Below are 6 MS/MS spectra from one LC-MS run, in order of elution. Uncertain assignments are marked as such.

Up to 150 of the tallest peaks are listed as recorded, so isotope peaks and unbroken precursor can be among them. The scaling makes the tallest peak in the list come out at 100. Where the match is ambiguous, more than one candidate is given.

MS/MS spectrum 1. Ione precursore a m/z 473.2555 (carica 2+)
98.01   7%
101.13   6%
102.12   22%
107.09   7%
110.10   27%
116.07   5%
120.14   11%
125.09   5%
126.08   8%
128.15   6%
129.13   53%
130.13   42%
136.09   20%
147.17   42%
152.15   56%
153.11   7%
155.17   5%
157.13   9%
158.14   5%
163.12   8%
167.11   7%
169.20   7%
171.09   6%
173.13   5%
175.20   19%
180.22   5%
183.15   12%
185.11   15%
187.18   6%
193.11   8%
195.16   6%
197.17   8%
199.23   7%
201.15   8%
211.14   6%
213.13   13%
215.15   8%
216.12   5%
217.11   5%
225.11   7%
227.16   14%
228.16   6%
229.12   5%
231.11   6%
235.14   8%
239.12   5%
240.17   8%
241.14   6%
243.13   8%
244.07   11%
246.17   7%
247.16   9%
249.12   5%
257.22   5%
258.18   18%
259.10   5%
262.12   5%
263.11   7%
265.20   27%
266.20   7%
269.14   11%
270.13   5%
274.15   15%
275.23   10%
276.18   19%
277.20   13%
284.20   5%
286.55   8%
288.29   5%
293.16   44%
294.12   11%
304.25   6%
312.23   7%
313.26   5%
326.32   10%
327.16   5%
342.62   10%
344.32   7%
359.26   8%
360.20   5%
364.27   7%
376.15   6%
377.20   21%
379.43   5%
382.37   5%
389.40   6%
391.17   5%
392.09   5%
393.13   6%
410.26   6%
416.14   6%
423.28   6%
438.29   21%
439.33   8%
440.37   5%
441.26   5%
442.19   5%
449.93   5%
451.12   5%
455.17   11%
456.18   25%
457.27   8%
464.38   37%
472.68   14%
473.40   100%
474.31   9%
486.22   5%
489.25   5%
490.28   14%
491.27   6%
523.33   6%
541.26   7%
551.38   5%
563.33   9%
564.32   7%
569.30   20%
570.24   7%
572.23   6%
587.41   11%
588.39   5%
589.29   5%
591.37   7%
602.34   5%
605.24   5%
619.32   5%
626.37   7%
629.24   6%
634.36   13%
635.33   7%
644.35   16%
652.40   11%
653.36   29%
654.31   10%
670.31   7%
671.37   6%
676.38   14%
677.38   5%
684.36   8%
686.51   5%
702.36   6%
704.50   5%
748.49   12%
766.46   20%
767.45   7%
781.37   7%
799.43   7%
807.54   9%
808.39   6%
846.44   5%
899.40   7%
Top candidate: [Acetyl]-HLYLTEK [0.85]
Calculated mass: 944.4967 Da | Mass error: -0.3 ppm | Protein: E3 ubiquitin-protein ligase UBR4 (UBR4, Q5T4S7)
Ion assignments: 152.15: a1+ | 129.13: y1-H2O+ | 293.16: b2+ | 147.17: y1+ | 464.38: prec-H2O++ | 653.36: y5+ | 265.20: a2+ | 110.10: imm(H) | 456.18: b3+ | 438.29: b3-H2O+ | 377.20: y3+ | 766.46: y6+ | 569.30: b4+ | 136.09: imm(Y) | 276.18: y2+ | 490.28: y4+ | 654.31: y5+ 13C | 457.27: b3+ 13C | 439.33: b3-H2O+ 13C | 799.43: b6+ | 670.31: b5+ | 767.45: y6+ 13C | 781.37: b6-H2O+ | 570.24: b4+ 13C | 491.27: y4+ 13C

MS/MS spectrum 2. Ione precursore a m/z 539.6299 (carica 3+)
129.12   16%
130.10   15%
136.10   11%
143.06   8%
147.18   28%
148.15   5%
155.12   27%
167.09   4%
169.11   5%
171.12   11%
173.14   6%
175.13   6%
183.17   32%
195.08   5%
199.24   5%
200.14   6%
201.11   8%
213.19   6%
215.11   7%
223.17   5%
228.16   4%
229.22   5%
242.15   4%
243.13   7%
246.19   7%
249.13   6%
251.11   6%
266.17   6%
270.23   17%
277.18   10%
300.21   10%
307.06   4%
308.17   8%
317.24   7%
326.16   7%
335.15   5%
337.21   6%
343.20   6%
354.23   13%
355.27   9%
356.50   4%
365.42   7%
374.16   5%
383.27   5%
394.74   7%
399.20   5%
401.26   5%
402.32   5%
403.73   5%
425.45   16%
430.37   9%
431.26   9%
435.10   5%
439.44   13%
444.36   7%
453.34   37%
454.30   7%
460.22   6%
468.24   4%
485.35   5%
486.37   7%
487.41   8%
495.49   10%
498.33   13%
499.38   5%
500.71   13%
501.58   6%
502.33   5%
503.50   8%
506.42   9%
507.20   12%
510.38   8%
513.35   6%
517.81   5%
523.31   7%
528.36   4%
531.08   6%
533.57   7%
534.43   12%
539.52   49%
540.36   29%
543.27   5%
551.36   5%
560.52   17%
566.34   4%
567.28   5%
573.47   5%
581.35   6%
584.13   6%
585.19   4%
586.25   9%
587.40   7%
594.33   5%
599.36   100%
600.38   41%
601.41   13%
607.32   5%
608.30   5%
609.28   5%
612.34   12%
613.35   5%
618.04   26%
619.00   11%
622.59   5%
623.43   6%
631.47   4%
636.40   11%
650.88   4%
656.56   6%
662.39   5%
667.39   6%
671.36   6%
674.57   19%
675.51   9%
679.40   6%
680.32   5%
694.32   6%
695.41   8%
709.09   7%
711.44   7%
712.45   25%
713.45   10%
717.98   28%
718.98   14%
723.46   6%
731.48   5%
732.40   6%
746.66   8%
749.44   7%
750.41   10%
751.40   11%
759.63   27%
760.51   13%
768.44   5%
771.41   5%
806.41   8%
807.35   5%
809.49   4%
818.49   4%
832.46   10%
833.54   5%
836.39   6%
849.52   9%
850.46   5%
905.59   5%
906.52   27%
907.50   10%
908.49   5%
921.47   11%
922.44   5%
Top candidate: [Delta:H(2)C(2)]-VGSLDNVGHLPAGGAVK [0.85]
Calculated mass: 1615.8682 Da | Mass error: -0.2 ppm
Ion assignments: 599.36: y7+ | 600.38: y7+ 13C | 453.34: b9++ | 183.17: b2+ | 717.98: y15++ | 147.18: y1+ | 155.12: a2+ | 906.52: y10+ | 618.04: y13++ | 712.45: y8+ | 674.57: y14++ | 270.23: b3+ | 560.52: y12++ | 425.45: y9++ | 129.12: y1-H2O+ | 498.33: b5+ | 612.34: b6+ | 750.41: b8-H2O+ | 907.50: y10+ 13C | 713.45: y8+ 13C | 300.21: y3-NH3+ or y7++ | 849.52: y9+ | 431.26: y5+ | 246.19: y2+ | 711.44: b7+ | 317.24: y3+ | 613.35: b6+ 13C | 499.38: b5+ 13C | 850.46: y9+ 13C | 905.59: b9+ | 768.44: b8+ | 383.27: b4+

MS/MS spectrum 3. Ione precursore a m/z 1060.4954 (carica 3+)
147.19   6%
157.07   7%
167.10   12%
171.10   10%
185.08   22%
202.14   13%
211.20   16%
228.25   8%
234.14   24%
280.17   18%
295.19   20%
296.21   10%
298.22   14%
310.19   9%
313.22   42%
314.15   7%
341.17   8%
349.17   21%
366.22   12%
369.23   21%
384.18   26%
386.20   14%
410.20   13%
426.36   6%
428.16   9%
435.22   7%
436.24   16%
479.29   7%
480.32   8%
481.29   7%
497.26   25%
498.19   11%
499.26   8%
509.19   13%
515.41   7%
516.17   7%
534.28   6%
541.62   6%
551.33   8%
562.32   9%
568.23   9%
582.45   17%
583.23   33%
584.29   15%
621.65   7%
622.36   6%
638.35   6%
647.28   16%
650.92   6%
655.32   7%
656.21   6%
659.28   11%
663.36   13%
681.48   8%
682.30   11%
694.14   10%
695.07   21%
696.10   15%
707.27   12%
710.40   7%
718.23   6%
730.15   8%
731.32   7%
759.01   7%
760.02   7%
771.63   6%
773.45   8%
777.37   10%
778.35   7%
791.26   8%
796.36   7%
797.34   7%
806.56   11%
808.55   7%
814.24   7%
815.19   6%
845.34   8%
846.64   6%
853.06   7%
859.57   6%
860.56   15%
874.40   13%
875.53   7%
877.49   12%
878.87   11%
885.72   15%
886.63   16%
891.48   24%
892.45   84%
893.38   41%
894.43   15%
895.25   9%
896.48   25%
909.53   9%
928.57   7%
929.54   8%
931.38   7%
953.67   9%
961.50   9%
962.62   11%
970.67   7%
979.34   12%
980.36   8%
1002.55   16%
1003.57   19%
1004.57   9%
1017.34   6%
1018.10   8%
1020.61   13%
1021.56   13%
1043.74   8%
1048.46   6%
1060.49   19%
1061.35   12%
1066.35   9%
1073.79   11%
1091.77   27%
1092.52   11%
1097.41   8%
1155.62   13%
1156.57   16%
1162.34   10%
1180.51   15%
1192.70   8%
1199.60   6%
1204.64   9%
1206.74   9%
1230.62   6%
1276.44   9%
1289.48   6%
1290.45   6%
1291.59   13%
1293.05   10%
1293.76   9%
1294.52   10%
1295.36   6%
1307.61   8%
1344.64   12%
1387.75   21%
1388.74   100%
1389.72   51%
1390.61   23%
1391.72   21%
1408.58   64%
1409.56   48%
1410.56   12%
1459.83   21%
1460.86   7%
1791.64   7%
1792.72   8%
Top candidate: TPSTM[Oxidation]ENDSSNLDPSQAPSLAQPLVFSN[Deamidated]SK [0.98]
Calculated mass: 3178.4612 Da | Mass error: +1.0 ppm | Protein: Ubiquitin-associated protein 2-like (UBAP2L, Q14157)
Ion assignments: 1388.74: y13+ | 892.45: y8+ | 1408.58: b13+ | 1389.72: y13+ 13C | 1409.56: b13+ 13C | 893.38: y8+ 13C | 583.23: y5+ | 896.48: b17++ | 234.14: y2+ | 695.07: y13++ | 1459.83: y14+ | 349.17: y3+ | 369.23: b4-H2O+ | 886.63: y17++ | 1002.55: y9-H2O+ | 436.24: y4+ | 1180.51: b11+ | 584.29: y5+ 13C | 663.36: b6+ | 1020.61: y9+ | 1291.59: y12+ | 874.40: b8-H2O+ or y8-H2O+ | 979.34: b9+ | 682.30: y6+ | 171.10: a2+ | 777.37: b7+ or y7-H2O+ | 1204.64: y11+ | 1066.35: b10+ | 980.36: b9+ 13C | 1792.72: b17+ 13C | 516.17: b5-H2O+ | 1791.64: b17+ | 1460.86: y14+ 13C | 147.19: y1+ | 534.28: b5+

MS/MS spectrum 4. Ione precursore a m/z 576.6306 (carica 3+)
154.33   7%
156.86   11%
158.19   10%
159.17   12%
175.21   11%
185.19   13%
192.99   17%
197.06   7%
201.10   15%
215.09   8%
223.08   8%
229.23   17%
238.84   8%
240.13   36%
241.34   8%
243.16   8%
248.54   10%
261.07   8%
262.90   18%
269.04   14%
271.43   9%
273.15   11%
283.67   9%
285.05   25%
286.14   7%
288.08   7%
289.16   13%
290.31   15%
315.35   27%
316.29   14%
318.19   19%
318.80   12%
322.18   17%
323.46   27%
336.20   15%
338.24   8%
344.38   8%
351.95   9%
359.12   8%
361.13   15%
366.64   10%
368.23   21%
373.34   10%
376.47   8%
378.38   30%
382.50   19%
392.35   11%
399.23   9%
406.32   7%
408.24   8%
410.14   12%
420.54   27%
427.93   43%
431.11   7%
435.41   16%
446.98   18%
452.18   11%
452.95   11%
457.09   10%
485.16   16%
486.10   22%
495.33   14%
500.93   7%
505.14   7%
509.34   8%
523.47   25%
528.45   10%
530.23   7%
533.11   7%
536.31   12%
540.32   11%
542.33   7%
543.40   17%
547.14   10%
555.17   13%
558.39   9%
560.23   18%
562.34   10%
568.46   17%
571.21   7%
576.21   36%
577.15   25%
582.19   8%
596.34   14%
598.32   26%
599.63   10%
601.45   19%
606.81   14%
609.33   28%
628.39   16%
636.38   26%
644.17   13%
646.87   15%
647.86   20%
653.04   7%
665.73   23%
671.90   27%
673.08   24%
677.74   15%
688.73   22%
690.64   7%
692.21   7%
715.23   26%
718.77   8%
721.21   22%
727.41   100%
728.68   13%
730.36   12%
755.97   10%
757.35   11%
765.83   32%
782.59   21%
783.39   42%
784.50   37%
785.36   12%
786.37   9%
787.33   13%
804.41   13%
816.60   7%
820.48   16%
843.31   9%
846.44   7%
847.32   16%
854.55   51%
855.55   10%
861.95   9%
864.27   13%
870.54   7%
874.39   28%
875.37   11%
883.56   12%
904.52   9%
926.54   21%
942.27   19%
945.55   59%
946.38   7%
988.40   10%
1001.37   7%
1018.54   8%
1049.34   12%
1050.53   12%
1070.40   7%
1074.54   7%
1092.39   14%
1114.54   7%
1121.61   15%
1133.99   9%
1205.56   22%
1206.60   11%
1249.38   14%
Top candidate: [Acetyl]-IETHLFAFEIYFR [0.85]
Calculated mass: 1726.8719 Da | Mass error: -1.1 ppm
Ion assignments: 727.41: y5+ | 945.55: y7+ | 854.55: b7+ | 427.93: b7++ | 783.39: b6+ | 874.39: y6+ | 671.90: y10++ | 636.38: b5+ | 598.32: y4+ | 368.23: b3-H2O+ | 322.18: y2+ | 318.80: b5++ | 392.35: b6++ | 875.37: y6+ 13C | 175.21: y1+ | 855.55: b7+ 13C | 946.38: y7+ 13C | 1074.54: y8-H2O+

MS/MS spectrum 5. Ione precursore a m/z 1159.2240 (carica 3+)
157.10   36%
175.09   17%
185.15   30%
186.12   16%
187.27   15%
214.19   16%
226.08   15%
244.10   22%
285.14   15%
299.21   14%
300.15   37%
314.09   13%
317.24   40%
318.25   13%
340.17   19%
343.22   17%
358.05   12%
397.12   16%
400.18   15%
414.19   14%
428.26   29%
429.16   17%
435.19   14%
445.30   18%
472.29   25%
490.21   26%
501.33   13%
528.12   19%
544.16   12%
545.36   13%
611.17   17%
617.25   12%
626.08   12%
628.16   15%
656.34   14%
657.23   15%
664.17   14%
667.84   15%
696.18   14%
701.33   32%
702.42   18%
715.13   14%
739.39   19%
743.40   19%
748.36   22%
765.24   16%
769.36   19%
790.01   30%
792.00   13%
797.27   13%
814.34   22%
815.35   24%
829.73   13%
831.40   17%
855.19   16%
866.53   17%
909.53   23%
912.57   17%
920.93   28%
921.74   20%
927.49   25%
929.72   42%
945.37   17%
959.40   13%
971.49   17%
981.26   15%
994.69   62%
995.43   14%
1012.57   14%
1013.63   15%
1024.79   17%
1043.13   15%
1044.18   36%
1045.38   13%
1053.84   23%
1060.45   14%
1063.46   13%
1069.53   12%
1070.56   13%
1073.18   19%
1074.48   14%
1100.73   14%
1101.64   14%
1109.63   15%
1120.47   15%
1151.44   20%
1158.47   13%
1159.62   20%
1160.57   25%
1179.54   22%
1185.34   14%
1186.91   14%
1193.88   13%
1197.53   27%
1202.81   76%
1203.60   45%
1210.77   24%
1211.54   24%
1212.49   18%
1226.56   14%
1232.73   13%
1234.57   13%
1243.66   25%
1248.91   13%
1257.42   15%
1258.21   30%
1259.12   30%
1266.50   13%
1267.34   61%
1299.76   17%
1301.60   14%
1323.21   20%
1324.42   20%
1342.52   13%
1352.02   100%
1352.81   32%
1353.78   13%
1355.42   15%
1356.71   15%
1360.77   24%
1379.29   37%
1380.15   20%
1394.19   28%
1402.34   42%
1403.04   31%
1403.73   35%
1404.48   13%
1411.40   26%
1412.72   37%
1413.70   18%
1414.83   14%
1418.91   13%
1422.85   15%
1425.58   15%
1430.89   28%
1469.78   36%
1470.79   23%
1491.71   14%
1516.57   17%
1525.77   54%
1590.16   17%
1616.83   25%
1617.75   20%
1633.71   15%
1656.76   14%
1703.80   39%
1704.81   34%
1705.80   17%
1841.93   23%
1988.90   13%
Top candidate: LSDQC[Nethylmaleimide]TGLQGFLVFHSFGGGTGSGFTSLLMER isolated at M+1 [0.95]
Calculated mass: 3473.6384 Da | Protein: Tubulin alpha-4A chain (TUBA4A, P68366)
Ion assignments: 1352.02: y26++ | 1202.81: y23++ | 994.69: y19++ | 1402.34: y27++ | 929.72: b16++ | 1703.80: y17+ | 1412.72: y14+ | 1044.18: y20++ | 1469.78: y15+ | 157.10: y1-H2O+ | 1704.81: y17+ 13C | 920.93: y18++ or b16-H2O++ | 1197.53: y11+ | 1616.83: y16+ or b14-H2O+ | 1211.54: b23++ | 1470.79: y15+ 13C | 748.36: y6+ | 1323.21: y25++ | 1413.70: y14+ 13C | 175.09: y1+ | 1516.57: y28++ | 1060.45: b19++ | 1100.73: y21++ | 435.19: y3+

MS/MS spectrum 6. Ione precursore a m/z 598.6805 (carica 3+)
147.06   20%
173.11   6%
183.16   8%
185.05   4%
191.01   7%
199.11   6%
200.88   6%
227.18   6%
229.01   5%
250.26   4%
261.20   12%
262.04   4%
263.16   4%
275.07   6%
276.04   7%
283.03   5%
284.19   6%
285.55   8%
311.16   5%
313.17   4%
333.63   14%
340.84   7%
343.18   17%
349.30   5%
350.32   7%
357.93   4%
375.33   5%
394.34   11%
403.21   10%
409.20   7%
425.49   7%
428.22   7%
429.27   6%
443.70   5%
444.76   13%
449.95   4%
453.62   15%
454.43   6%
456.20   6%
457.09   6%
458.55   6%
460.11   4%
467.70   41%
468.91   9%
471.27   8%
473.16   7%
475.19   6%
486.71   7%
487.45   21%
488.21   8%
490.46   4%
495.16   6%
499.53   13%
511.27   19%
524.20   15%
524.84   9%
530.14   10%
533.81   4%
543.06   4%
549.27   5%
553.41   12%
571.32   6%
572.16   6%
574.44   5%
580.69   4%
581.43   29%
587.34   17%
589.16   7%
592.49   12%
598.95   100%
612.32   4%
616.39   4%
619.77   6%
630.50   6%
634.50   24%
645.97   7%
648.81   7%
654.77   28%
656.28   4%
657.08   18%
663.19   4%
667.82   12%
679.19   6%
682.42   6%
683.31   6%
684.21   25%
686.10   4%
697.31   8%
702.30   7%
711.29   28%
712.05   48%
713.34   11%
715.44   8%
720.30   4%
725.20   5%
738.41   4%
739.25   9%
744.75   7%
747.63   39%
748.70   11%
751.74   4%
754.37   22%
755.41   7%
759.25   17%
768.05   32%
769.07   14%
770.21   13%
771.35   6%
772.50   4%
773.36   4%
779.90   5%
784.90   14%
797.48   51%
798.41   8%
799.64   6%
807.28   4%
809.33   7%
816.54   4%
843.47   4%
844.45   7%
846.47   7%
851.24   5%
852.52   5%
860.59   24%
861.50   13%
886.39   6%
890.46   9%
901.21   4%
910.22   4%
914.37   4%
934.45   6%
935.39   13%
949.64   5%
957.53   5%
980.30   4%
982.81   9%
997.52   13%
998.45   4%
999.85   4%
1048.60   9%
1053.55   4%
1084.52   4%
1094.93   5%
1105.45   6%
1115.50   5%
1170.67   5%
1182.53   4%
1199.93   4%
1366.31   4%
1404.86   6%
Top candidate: none found

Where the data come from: The study covers Homo sapiens and Mus musculus. The study asks whether disrupting selenocysteine metabolism upstream of GPX4 drives oxidative cell death, measuring protein S-cysteinylation. PSTK-knockout human HT-1080 cells and Txnrd1-knockout mouse Pfa1 cells were treated with or without buthionine sulfoximine to deplete glutathione, in the presence of liproxstatin-1, and cysteinylated, NEM-capped and unmodified cysteines were quantified in the same run. The sample: extract: in-gel tryptic digest. The protease here was trypsin. The fragmentation method was HCD, and the measurements were made on Orbitrap Fusion Lumos. Fragment tolerance: 0.5 m/z.